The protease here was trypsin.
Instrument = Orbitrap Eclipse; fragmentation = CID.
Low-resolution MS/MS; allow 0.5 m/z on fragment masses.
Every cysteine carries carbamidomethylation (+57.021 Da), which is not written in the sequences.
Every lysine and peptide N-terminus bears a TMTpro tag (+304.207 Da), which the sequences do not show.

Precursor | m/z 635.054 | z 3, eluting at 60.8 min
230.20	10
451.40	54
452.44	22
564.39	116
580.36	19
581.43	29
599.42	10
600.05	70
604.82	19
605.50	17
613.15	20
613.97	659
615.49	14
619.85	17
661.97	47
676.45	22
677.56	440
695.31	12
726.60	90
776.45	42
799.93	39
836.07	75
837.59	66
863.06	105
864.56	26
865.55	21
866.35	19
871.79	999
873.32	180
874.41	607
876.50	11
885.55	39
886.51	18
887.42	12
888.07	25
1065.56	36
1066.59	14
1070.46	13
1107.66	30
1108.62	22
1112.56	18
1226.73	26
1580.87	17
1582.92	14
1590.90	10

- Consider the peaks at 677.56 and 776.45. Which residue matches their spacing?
  Observed difference: 98.89. Matching residue: valine (V). Residue mass: 99.07.

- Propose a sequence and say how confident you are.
  FENKVPEK
Conf.: confident

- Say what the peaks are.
    451.40 y1
  564.39 b4(2+)
  581.43 b2
  613.97 b5(2+)
  661.97 y6(2+)
  677.56 y3
  726.60 y7(2+)
  776.45 y4
  1226.73 b5

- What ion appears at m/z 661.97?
  The peak at m/z 661.97 comes from y6(2+), that is, the last 6 residues (NKVPEK), charge 2+.